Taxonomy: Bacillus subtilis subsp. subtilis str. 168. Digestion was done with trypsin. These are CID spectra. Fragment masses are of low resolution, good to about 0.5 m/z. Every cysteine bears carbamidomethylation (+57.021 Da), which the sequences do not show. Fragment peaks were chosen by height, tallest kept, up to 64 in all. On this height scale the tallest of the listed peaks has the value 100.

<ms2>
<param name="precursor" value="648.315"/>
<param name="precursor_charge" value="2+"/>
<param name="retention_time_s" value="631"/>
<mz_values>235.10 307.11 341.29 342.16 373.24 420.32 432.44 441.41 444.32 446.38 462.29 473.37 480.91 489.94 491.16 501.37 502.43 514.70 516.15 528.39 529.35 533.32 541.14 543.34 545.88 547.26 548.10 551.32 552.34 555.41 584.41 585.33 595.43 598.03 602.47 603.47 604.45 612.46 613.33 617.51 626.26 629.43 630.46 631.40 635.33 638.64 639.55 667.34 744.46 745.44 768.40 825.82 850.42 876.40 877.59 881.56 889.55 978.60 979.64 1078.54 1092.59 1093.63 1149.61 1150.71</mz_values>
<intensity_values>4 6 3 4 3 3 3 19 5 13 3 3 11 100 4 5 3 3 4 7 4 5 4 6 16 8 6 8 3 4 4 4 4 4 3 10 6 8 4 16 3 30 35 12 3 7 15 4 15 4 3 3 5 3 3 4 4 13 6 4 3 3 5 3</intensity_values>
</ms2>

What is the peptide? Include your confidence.
TTDPHDTPNVAK
Probability: 99%

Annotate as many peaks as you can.
489.94,y9++
629.43,y6
441.41,y8++
744.46,y7
639.55,parent-H2O++
978.60,y9
480.91,y9-H2O++
612.46,y6-NH3
547.26,y10++
528.39,y5
979.64,y9 M+1
1149.61,b11
667.34,b6
881.56,y8
745.44,y7 M+1
1078.54,b10
613.33,y6-NH3 M+1
768.40,b7
1150.71,b11 M+1
552.34,b5